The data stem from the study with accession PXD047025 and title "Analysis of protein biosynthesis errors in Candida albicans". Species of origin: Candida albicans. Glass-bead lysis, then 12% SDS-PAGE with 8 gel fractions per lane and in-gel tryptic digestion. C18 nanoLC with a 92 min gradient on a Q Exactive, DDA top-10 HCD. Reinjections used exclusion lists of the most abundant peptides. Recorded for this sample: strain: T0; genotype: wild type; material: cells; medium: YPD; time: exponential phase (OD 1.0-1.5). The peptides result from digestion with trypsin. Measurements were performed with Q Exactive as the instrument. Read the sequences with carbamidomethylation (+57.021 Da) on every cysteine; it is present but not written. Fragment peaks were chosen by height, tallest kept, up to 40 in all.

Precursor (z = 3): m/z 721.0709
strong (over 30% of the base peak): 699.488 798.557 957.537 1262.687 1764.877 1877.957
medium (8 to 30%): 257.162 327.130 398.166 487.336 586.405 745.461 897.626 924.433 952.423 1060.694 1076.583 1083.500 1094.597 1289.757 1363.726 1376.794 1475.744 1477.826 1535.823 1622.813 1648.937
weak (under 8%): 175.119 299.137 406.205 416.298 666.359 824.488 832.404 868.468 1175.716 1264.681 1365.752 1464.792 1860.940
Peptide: QGSAAVGLTSNDYVVLVALKR (0.99)
Mods: none | Formula: C95H161N27O30 | Intensity explained: 35% | Cleavages seen: 11 of 20 | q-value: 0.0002 | From protein: Proteasome subunit alpha type (PRE5, A0A1D8PRH6) | Position in protein: 31-51 | Neutral mass: 2160.191 Da | Order not fixed by the main ion series: Q1-T9, L19-K20
Ions assigned: y1 (175.119) | y3 (416.298) | y4 (487.336) | y5 (586.405) | y6 (699.488) | y7 (798.557) | y8 (897.626) | y9 (1060.694) | y10 (1175.716) | y11 (1289.757) | y12 (1376.794) | b4-NH3 (327.130) | b5-NH3 (398.166) | b8-H2O (666.359) | b12-H2O (1083.500)